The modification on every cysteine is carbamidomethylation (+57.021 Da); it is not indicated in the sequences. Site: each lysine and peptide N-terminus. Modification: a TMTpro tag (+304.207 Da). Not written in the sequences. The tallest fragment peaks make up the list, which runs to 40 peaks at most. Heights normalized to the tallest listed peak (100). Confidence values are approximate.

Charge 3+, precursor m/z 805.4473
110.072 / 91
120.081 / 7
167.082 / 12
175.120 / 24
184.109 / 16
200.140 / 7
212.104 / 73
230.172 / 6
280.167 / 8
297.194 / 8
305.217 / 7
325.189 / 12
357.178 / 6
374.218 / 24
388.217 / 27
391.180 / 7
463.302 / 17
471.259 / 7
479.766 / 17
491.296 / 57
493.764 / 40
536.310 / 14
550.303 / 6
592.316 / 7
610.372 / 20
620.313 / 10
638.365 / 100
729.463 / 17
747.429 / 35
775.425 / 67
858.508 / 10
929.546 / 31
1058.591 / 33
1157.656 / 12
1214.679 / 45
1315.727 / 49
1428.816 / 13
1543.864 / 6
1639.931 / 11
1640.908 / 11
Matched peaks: [(175.120, "y1"), (729.463, "y6"), (858.508, "y7"), (929.546, "y8"), (1058.591, "y9"), (1157.656, "y10"), (1214.679, "y11"), (1315.727, "y12"), (1428.816, "y13"), (491.296, "b1"), (638.365, "b2"), (775.425, "b3"), (388.217, "b3²⁺"), (493.764, "b5²⁺"), (550.303, "b6²⁺"), (592.316, "b7-NH3²⁺"), (463.302, "a1"), (610.372, "a2"), (747.429, "a3"), (184.109, "int PN-CO"), (212.104, "int PN"), (325.189, "int PNI"), (357.178, "int ENL"), (110.072, "imm H"), (120.081, "imm F"), (305.217, "whole tag")]
Best hit: WFHPNITGVEAENLLLTR
Assignment confidence: firm, 99%
Theoretical neutral mass: 2413.3079 Da
Precursor mass error: +5.0 ppm
Protein: Tyrosine-protein phosphatase non-receptor type 11 (Ptpn11, P35235)
Residues: 6-23
Taxon: Mus musculus
Order not fixed by the main ion series: P4-N5, N13-T17

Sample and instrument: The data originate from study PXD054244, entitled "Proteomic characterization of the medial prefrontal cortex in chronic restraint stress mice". The analysed material came from Mus musculus. The enzyme used for digestion was trypsin. Data were collected on Orbitrap Fusion Lumos.